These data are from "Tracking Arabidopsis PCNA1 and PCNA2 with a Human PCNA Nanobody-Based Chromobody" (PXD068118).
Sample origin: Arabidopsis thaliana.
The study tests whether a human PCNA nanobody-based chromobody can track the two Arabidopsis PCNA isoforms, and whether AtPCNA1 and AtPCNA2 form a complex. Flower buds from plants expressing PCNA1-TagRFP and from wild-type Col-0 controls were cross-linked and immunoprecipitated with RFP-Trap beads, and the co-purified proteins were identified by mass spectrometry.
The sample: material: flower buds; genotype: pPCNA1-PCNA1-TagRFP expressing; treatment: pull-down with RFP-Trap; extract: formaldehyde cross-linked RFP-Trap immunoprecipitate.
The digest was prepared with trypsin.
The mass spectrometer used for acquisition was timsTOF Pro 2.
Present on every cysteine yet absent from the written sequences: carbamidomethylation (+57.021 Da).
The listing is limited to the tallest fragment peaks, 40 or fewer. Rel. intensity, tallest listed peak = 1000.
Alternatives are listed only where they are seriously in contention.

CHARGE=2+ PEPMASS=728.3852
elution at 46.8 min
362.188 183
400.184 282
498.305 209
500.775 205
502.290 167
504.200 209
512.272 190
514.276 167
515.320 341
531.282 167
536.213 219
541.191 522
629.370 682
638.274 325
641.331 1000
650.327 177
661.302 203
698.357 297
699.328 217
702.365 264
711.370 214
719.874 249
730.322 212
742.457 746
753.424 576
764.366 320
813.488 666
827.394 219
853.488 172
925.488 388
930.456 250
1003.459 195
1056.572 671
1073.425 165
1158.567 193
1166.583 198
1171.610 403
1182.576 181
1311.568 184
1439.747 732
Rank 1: GVQDQDALNNLIR - secure
Mods: none; Molecular formula: C60H102N20O22; Theoretical neutral mass: 1454.7478 Da; Precursor error: +5.6 ppm; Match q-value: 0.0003
Marked peaks: 400.184 = b4, 498.305 = y4-NH3, 515.320 = y4, 629.370 = y5, 641.331 = y11-H2O²⁺, 650.327 = y11²⁺, 719.874 = p-NH3²⁺, 742.457 = y6, 813.488 = y7, 827.394 = b8, 1056.572 = y9, 1171.610 = y10